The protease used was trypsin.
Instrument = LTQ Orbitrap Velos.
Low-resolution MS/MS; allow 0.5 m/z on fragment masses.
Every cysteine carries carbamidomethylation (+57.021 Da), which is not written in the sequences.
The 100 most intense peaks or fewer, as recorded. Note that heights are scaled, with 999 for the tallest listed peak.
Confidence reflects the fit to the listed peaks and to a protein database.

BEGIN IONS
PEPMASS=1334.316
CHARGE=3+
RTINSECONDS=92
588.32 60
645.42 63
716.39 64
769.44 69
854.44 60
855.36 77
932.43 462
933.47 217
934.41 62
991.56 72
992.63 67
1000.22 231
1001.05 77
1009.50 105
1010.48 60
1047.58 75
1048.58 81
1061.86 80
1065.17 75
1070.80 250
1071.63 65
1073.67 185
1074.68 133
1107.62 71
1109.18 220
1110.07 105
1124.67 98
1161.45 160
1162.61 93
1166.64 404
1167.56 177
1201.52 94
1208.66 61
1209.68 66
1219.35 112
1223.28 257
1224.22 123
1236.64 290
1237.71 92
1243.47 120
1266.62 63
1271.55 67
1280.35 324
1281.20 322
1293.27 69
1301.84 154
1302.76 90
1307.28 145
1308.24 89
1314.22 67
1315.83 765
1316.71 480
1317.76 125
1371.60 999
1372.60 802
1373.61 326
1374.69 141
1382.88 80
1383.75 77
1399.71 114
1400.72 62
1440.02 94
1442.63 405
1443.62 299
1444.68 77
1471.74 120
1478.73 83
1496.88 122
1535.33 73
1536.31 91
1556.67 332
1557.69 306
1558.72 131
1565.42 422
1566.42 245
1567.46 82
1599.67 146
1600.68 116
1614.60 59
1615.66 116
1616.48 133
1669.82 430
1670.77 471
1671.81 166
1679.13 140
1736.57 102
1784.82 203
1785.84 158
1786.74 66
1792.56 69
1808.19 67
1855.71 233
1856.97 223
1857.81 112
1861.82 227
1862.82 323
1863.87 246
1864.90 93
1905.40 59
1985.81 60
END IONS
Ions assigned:
y5	588.32
b6	645.42
y6	716.39
b8-H2O	854.44
b8-NH3	855.36
y8	932.43
y8 isotope	933.47
b17 2+	1000.22
b9	1009.50
b9 isotope	1010.48
y19 2+ or y28-H2O 3+	1070.80
b18 2+	1073.67
b19 2+	1109.18
y10	1161.45
y10 isotope	1162.61
b20 2+	1166.64
y21 2+	1201.52
a11	1208.66
b21 2+	1223.28
b11	1236.64
b11 isotope	1237.71
b22 2+	1280.35
y23 2+	1301.84
b23 2+	1315.83
y12	1371.60
y12 isotope	1372.60
b12	1399.71
b12 isotope	1400.72
y25 2+	1440.02
y13	1442.63
y13 isotope	1443.62
y26 2+	1496.88
b27 2+	1535.33
y14	1556.67
y14 isotope	1557.69
y27 2+	1565.42
b14	1599.67
b14 isotope	1600.68
y28 2+	1614.60
y15	1669.82
y15 isotope	1670.77
y29 2+	1679.13
y16	1784.82
y16 isotope	1785.84
y31 2+	1792.56
y17	1855.71
b16	1861.82
Proposed sequence: FQAANLQVHNIYAEYVHFADLNAPLNDSEQAQLTR [possible] or FQAANLQVHNLYAEYVHFADLNAPLNDSEQAQLTR [possible]